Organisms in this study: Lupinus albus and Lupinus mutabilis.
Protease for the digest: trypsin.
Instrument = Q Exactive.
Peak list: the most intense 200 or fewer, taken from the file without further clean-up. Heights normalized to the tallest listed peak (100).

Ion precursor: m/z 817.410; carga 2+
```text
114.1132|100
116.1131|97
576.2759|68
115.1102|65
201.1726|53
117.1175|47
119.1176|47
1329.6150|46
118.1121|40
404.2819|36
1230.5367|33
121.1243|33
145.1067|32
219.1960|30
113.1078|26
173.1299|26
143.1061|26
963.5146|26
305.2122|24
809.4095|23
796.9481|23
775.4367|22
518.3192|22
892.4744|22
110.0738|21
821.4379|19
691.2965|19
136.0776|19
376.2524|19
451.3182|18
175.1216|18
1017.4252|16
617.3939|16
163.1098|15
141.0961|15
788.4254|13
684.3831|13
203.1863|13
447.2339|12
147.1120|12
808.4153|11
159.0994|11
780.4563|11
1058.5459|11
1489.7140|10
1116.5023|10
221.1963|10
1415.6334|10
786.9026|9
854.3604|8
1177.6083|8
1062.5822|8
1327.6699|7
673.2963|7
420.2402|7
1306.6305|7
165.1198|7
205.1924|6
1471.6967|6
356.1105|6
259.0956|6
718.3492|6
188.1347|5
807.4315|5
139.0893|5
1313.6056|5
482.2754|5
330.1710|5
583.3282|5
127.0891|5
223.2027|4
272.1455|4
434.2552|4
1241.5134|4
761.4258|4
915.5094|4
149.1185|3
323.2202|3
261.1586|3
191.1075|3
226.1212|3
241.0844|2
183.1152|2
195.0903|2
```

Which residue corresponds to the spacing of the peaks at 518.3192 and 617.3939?
The two peaks differ by 99.0747; this matches valine (V), residue mass 99.0684.

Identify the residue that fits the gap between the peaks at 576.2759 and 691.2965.
For a gap of 115.0206, the match is asparagine (N) with deamidation, with residue mass 115.0269.

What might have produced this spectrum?
(itraq8)-VNVYYN(deam)EASGGR 99%

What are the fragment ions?
175.1216	y1
447.2339	y5
576.2759	y6
691.2965	y7
854.3604	y8
1017.4252	y9
1116.5023	y10
1230.5367	y11
404.2819	b1
518.3192	b2
617.3939	b3
780.4563	b4
1058.5459	b6
673.2963	y7-H2O
1327.6699	b9-H2O
808.4153	prec-H2O++
136.0776	imm. Y
305.2122	tag ion
113.1078	reporter ion
114.1132	reporter ion
115.1102	reporter ion
116.1131	reporter ion
117.1175	reporter ion
118.1121	reporter ion
119.1176	reporter ion

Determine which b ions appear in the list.
b1, b2, b3, b4 and b6.

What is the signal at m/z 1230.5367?
m/z 1230.5367 is y11: the last 11 residues (NVYYNEASGGR), charge 1+.

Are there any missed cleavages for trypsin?
None present.